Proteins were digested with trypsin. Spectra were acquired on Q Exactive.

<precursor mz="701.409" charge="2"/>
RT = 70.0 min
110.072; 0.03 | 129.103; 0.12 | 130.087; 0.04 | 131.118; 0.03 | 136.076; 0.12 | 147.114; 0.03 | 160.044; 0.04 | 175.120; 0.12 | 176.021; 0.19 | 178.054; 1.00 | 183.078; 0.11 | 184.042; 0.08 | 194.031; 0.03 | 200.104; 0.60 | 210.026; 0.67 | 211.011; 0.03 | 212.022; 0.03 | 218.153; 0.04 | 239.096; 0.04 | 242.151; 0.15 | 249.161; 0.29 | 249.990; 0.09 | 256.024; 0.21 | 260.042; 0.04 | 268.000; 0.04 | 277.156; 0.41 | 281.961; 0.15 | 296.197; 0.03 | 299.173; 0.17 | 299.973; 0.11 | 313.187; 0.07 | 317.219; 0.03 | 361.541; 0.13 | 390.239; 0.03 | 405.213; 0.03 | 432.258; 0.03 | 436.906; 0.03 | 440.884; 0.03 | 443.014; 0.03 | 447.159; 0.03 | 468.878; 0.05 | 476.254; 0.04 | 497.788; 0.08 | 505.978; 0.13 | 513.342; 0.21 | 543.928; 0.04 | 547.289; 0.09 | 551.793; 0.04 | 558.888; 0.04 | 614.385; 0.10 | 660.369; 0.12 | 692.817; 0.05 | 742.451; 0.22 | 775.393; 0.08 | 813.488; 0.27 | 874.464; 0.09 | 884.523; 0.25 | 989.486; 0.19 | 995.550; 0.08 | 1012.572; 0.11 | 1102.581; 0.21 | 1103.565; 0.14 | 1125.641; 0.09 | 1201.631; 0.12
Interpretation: IYIQAAGATPVVAK, probability 0.99
PTMs: none
Chemical formula: C65H108N16O18
Calculated monoisotopic mass: 1400.8028 Da
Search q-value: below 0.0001
Annotation: [(147.114, "y1"), (218.153, "y2"), (317.219, "y3"), (513.342, "y5"), (614.385, "y6"), (742.451, "y8"), (813.488, "y9"), (884.523, "y10"), (1012.572, "y11"), (277.156, "b2"), (390.239, "b3"), (660.369, "b6"), (129.103, "y1-H2O"), (130.087, "y1-NH3"), (995.550, "y11-NH3"), (497.788, "y11-H2O²⁺"), (249.161, "a2"), (296.197, "internal PVV"), (313.187, "internal IQA"), (405.213, "internal YIQ"), (476.254, "internal YIQA"), (136.076, "immonium Y")]
Further peaks fit a co-eluting peptide: AQVLDVDIDKER/2 at m/z 700.87, with y1 175.120, b2 200.104, b3 299.173, y3 432.258, y4 547.289, y6 775.393, y7 874.464, y9 1102.581